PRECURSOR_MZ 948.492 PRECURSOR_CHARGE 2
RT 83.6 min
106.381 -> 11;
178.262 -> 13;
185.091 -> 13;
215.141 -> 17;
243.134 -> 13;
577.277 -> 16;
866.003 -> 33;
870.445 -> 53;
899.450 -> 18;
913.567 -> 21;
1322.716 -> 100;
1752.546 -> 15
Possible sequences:
#1 ELETTPELLPNHEVFK - 60%
Precursor neutral mass: 1894.969 Da
What each peak is: a2 (215.141), b2 (243.134), internal-PNHEV (577.277), y7 (870.445), y11 (1322.716)

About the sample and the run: Experimental condition: organism: Saccharomyces cerevisiae. Digestion enzyme: trypsin. Precursor fragmentation: HCD.